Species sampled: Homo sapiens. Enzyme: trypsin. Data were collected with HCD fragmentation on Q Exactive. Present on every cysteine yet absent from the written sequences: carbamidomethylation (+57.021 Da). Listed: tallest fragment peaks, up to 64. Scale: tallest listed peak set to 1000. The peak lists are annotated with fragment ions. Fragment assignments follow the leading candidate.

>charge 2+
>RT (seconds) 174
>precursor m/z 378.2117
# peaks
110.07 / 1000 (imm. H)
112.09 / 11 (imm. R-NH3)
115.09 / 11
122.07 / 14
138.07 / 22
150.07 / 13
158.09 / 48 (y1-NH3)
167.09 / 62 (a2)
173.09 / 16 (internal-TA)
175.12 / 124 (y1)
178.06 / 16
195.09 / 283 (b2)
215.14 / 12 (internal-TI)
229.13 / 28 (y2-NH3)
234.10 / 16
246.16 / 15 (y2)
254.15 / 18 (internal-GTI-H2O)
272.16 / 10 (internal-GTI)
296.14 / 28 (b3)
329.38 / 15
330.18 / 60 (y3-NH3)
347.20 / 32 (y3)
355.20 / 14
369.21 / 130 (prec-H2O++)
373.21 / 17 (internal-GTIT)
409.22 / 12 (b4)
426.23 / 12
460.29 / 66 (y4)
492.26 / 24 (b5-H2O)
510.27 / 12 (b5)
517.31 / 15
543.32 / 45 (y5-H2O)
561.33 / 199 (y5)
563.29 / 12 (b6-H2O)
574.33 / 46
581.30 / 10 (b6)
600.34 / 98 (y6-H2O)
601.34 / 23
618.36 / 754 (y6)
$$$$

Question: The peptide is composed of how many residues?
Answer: Peptide length = 7 residues.

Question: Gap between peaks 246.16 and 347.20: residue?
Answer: The match is threonine (T): gap 101.04, residue mass 101.05.

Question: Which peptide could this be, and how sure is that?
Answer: HGTITAR
Estimated probability: 0.99
Next best: -

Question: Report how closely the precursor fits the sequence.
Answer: The calculated m/z comes out at 378.2116, for an error of +0.3 ppm.

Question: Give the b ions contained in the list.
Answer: b2, b3, b4, b5 and b6.

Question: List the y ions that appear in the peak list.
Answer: y1, y2, y3, y4, y5 and y6.

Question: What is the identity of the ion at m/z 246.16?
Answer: m/z 246.16 is identified as y2, representing the last 2 residues (AR), charge 1+.